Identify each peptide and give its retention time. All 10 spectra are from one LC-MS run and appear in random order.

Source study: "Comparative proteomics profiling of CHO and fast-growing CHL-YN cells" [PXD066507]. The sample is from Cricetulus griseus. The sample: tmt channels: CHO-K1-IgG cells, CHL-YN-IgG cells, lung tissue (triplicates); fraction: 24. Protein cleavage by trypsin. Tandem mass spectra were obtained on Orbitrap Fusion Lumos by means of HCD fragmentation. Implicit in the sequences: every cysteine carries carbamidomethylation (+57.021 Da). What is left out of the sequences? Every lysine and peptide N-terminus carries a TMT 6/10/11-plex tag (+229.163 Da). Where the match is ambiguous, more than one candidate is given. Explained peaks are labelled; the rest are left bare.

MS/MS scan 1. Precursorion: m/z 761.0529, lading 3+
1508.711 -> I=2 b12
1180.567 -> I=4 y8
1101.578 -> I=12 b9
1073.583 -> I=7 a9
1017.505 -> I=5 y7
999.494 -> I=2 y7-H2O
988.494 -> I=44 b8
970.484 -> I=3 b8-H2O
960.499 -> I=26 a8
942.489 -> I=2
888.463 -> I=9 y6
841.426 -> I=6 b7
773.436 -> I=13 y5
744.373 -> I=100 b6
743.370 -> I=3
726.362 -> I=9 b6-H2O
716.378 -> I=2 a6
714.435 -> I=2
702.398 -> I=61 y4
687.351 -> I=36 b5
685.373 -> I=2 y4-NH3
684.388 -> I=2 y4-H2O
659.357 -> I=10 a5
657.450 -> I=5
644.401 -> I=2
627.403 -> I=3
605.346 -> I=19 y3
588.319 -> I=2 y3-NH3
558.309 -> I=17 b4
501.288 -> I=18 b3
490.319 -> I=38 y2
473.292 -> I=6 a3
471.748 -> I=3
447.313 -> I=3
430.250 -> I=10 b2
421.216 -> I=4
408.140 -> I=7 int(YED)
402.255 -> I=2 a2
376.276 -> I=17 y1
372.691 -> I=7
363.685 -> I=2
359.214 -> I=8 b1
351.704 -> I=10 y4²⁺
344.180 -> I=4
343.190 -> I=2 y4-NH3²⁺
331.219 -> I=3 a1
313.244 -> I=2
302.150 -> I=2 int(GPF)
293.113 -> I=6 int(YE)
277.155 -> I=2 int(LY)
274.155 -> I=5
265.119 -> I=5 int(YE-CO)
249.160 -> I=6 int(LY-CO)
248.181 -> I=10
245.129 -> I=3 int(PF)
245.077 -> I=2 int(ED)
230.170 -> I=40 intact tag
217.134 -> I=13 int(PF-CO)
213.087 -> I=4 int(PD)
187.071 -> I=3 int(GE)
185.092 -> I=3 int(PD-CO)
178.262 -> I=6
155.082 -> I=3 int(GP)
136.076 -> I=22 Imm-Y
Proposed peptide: EAAGEGPFLYEDAPDNK
Assignment confidence: confident
Competing matches: nothing close
Elution time: 56.9 minutes

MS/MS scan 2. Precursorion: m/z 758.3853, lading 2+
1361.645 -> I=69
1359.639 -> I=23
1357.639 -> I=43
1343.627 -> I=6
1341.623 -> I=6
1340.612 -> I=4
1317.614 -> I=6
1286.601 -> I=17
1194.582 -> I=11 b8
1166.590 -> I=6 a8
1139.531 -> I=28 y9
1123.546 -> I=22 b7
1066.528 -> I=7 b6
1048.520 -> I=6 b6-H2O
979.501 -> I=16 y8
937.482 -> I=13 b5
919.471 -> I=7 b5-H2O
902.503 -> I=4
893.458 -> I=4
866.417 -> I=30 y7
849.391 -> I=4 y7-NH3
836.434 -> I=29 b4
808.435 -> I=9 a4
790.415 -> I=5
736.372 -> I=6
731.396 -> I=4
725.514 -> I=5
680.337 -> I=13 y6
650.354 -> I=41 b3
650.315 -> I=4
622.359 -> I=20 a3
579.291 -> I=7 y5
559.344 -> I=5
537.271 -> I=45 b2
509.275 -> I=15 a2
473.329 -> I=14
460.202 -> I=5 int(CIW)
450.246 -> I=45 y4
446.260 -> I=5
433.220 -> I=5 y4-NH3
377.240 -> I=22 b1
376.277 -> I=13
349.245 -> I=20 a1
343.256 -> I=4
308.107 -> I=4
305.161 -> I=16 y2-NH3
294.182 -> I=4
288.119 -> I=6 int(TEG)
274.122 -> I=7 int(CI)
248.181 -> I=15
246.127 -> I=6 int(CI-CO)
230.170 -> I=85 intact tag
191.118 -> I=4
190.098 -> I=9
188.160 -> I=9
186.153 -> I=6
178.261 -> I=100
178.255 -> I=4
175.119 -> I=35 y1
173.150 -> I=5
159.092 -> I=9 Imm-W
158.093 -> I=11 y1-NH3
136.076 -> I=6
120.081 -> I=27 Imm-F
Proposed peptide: FCIWTEGAFR
Assignment confidence: confident
Competing matches: nothing close
Elution time: 70.6 minutes

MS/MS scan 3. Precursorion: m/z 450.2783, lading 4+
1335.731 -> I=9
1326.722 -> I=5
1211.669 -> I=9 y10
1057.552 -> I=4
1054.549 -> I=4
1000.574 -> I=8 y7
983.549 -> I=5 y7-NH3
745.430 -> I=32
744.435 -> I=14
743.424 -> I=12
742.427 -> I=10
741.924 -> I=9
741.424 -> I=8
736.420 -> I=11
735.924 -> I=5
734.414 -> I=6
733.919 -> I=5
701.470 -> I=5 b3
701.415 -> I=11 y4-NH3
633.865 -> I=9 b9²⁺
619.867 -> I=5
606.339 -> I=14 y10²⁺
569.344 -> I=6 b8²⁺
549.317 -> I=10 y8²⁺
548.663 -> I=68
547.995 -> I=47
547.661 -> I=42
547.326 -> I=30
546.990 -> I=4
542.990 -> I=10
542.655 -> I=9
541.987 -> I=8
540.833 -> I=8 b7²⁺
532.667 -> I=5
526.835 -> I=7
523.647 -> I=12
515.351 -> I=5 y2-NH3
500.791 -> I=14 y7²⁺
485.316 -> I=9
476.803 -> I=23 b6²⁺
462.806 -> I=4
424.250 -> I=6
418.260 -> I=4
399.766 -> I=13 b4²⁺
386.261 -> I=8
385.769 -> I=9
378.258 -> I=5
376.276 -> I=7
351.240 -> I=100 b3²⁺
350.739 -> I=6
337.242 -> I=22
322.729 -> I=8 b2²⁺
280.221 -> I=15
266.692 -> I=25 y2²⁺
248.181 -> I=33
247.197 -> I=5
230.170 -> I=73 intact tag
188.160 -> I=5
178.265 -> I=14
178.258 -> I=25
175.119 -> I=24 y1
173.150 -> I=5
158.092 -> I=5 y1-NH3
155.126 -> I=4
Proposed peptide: KGGPPGQGEKR
Assignment confidence: confident
Competing matches: nothing close
Elution time: 21.2 minutes

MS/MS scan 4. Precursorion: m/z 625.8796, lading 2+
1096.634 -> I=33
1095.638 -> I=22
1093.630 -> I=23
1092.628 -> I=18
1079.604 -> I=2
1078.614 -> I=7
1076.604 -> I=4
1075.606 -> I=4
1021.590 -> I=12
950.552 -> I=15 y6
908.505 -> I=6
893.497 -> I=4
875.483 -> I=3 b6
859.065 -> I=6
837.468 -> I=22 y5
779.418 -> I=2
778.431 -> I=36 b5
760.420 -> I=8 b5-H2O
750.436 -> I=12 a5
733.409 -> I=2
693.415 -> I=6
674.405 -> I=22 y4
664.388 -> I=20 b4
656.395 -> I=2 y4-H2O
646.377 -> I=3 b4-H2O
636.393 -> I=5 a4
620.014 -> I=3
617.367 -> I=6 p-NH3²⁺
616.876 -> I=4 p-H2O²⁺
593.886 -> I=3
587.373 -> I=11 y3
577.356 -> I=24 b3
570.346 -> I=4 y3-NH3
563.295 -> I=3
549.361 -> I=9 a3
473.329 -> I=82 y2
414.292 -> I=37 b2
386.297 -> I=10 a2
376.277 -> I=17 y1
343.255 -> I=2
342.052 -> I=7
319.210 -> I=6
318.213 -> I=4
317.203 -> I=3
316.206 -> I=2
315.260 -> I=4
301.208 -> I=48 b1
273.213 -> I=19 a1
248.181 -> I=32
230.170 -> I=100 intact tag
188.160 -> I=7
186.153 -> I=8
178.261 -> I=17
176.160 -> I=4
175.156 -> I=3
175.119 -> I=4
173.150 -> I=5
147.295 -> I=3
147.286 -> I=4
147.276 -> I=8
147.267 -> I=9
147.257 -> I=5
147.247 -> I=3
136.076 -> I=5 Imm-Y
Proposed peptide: ALYSNPK
Assignment confidence: confident
Competing matches: nothing close
Elution time: 40.6 minutes

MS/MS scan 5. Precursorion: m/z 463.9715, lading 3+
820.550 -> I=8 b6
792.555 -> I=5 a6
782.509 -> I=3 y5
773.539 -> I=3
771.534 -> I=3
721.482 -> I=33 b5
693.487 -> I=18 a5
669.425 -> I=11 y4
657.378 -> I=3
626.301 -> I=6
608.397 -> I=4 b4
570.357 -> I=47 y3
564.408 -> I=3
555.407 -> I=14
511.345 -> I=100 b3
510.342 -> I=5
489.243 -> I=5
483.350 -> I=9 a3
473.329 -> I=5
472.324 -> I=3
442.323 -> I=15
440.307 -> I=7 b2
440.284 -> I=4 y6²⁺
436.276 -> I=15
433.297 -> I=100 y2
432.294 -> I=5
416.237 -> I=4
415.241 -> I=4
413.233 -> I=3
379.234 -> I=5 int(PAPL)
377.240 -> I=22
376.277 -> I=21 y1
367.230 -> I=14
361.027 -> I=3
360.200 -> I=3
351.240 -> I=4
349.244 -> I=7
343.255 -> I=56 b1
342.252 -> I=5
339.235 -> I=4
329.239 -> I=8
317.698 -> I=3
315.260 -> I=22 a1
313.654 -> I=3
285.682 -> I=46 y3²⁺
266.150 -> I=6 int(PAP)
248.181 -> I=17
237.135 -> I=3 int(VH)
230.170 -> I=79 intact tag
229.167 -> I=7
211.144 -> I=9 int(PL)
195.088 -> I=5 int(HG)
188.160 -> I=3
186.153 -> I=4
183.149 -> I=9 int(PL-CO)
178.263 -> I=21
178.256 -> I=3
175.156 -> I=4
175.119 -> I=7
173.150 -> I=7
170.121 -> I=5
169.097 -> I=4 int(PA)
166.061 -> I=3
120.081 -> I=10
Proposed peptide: IPAPLVHGK
Assignment confidence: confident
Competing matches: nothing close
Elution time: 48.5 minutes

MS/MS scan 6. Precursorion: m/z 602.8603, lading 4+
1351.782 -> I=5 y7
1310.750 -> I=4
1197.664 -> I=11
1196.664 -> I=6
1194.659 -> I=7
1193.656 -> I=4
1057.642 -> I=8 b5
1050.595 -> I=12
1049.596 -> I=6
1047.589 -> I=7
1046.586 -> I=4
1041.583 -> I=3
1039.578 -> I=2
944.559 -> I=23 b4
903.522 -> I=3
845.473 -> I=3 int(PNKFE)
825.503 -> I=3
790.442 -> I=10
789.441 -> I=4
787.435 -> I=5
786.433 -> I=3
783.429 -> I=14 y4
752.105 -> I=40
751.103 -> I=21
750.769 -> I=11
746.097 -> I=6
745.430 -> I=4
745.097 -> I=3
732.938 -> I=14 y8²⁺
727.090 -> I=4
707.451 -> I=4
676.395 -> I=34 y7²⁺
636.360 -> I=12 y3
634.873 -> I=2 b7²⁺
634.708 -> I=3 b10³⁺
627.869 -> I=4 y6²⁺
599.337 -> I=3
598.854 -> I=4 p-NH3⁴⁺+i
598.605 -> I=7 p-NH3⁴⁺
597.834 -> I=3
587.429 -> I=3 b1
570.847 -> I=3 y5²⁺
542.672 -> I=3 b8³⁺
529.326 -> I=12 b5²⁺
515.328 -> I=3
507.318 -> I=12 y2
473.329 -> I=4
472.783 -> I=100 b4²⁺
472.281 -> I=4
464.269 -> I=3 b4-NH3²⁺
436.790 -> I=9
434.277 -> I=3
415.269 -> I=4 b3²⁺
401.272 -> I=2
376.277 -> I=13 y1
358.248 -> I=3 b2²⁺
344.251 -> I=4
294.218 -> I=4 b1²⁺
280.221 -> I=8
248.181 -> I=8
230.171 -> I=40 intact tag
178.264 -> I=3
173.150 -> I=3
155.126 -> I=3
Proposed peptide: KQNDIPNKFEMK
Assignment confidence: confident
Competing matches: nothing close
Elution time: 50.2 minutes

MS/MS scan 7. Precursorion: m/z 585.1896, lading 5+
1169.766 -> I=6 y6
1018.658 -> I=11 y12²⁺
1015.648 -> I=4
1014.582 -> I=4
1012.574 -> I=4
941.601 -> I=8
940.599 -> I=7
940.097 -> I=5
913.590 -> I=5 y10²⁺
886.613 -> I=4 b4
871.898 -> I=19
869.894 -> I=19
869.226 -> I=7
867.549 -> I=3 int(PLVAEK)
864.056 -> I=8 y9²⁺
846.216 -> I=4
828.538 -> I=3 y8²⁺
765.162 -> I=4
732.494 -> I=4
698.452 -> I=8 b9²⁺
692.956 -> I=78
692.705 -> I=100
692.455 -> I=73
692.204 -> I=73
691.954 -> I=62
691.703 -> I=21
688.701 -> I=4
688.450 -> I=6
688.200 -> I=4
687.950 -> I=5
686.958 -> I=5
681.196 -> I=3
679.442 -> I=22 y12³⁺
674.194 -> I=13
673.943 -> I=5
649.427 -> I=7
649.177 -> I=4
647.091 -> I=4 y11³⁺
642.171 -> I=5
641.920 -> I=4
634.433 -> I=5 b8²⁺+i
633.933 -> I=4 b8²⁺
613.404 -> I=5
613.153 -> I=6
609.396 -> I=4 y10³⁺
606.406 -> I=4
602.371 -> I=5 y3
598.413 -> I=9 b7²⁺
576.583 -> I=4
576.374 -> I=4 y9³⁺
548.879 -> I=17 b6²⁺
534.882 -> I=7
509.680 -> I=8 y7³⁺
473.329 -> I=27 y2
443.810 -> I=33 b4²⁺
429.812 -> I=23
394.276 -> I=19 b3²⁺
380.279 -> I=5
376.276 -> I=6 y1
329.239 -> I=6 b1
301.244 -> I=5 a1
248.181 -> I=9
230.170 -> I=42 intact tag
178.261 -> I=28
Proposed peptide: VTKVPLVAEKPLKEPK
Assignment confidence: confident
Competing matches: nothing close
Elution time: 52.2 minutes

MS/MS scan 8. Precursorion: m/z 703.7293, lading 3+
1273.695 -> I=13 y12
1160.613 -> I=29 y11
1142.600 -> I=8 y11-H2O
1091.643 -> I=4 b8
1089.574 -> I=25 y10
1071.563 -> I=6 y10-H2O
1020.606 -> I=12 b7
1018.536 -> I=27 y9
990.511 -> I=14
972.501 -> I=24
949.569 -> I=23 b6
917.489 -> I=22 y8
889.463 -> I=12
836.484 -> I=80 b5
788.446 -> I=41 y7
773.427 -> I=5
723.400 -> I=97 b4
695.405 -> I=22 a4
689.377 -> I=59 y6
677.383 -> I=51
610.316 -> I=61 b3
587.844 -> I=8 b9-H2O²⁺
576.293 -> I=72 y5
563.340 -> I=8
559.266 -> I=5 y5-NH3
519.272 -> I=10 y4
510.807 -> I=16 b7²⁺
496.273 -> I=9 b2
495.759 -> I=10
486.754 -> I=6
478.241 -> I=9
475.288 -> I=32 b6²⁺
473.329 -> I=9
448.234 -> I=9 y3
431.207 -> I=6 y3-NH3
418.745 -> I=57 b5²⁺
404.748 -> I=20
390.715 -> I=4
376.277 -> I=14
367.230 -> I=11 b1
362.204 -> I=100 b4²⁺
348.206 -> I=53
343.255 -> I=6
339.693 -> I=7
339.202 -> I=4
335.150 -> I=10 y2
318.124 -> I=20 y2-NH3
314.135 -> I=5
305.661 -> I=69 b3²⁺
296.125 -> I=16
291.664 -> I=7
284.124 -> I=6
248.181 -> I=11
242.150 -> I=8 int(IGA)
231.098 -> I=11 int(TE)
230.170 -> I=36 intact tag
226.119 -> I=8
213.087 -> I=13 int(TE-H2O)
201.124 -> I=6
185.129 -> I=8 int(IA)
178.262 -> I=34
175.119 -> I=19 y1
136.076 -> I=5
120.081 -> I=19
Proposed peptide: HENIIIAATEVIGAICR
Assignment confidence: confident
Competing matches: nothing close
Elution time: 78.3 minutes

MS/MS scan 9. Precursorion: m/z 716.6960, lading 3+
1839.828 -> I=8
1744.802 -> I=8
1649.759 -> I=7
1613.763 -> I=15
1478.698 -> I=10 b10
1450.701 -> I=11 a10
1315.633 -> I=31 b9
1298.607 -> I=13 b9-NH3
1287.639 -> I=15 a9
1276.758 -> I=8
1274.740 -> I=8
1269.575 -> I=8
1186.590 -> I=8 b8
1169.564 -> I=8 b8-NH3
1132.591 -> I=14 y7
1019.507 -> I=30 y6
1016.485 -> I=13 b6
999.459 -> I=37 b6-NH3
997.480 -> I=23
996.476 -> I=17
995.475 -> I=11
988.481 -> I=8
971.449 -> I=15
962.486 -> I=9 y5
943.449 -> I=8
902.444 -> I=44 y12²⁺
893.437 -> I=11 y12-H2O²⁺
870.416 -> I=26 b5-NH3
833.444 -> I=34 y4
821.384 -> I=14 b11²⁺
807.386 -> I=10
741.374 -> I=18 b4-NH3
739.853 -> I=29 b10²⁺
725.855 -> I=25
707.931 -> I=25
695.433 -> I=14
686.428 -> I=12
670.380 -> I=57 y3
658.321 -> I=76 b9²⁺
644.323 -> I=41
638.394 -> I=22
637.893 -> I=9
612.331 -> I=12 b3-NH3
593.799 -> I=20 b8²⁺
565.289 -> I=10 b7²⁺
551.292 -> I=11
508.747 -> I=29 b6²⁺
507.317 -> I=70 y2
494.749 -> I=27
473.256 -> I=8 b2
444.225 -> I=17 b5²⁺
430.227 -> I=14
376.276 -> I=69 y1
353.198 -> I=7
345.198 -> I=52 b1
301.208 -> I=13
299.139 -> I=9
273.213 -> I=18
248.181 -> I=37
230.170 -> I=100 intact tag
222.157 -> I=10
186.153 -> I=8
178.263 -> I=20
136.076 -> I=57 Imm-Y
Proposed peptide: DQREEELGEYYMK
Assignment confidence: confident
Competing matches: nothing close
Elution time: 52.7 minutes

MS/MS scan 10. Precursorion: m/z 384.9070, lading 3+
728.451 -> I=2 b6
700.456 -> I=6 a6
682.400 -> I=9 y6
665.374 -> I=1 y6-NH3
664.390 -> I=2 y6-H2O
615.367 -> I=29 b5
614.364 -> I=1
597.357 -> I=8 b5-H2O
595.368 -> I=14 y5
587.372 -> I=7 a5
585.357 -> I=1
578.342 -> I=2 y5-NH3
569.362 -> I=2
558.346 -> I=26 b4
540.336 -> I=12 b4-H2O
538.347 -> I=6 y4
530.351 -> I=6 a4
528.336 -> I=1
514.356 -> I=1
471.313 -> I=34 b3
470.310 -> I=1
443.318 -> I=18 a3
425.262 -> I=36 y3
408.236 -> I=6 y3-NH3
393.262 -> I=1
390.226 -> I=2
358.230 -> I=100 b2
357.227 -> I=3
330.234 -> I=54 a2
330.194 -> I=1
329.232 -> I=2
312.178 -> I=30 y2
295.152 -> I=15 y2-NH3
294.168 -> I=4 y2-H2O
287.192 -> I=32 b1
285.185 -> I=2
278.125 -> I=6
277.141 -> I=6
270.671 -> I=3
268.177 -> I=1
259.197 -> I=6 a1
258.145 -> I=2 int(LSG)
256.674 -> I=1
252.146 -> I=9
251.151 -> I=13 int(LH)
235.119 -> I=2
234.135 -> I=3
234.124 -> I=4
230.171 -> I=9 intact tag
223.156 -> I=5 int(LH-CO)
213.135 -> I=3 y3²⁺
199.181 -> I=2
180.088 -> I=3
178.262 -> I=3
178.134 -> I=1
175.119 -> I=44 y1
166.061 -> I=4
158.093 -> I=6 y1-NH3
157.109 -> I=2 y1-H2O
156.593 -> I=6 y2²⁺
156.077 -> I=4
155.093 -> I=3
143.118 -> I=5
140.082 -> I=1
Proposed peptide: GALSGLLHR
Assignment confidence: confident
Competing matches: nothing close
Elution time: 51.3 minutes